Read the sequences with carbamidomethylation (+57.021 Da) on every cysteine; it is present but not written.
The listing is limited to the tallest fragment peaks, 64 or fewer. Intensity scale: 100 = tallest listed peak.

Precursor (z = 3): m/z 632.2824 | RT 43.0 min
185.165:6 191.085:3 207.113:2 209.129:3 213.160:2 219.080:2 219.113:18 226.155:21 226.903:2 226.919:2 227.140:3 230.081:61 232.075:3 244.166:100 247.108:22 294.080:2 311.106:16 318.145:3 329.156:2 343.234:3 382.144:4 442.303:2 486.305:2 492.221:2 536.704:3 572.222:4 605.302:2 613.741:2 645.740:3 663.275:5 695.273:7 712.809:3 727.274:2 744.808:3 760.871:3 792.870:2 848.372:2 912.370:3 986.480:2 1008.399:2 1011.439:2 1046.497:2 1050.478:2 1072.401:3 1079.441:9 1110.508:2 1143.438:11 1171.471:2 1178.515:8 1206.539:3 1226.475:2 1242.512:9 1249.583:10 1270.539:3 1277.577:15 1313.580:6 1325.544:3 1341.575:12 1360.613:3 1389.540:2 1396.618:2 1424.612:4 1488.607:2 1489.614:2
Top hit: YM[+15.9949]ACCM[+15.9949]LYRGDVVPK
Estimated confidence: highly likely, 90%
Elemental formula: C80H127N21O24S4
Calculated mass: 1893.8246 Da
Precursor mass error: +0.4 ppm
Intensity explained: 43%
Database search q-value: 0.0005
Precursor neutral mass: 1893.825 Da
Residues the ladder does not order: Y1-M2, C4-D11, P14-K15
Annotated peaks:
244.166: y2
247.108: b2-CH4SO
226.155: y2-H2O
311.106: b2
382.144: b3
318.145: b3-CH4SO
760.871: y13-CH4SO++
343.234: y3
227.140: y2-NH3
492.221: int(YRGD)
727.274: b11++
1389.540: b11-CH4SO
442.303: y4
792.870: y13++
329.156: int(RGD)
1489.614: b12-CH4SO isotope
1488.607: b12-CH4SO

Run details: Digestion protease: trypsin. Recorded with HCD fragmentation (instrument: Orbitrap Exploris 480).